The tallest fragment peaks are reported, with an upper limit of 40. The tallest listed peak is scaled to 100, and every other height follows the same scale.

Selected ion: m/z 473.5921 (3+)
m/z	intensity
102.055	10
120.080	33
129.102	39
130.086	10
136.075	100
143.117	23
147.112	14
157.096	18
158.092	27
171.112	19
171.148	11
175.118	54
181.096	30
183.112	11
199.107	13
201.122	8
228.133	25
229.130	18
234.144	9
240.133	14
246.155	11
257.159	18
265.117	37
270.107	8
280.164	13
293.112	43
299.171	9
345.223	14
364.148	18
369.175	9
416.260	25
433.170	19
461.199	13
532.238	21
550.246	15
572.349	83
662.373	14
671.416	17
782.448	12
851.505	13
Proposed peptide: YEASVPTVVGAVAR (confidence 0.99)
Formula: C63H103N17O20
Backbone bonds with an ion: 9 of 13
Neutral mass: 1417.754 Da
Interpreted peaks: 102.055 [immonium E], 129.102 [internal-VG-CO], 136.075 [immonium Y], 143.117 [internal-AV-CO], 157.096 [internal-VG], 158.092 [y1-NH3], 171.112 [internal-AV], 175.118 [y1], 181.096 [internal-PT-H2O], 183.112 [internal-TV-H2O], 199.107 [internal-PT], 201.122 [internal-TV], 228.133 [internal-VGA], 229.130 [y2-NH3], 246.155 [y2], 265.117 [a2], 293.112 [b2], 299.171 [internal-GAVA], 345.223 [y3], 364.148 [b3], 416.260 [y4], 433.170 [b4-H2O], 532.238 [b5-H2O], 550.246 [b5], 572.349 [y6], 671.416 [y7], 851.505 [y9-H2O]

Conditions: Proteolysis: trypsin. Setup: Q Exactive HF, HCD.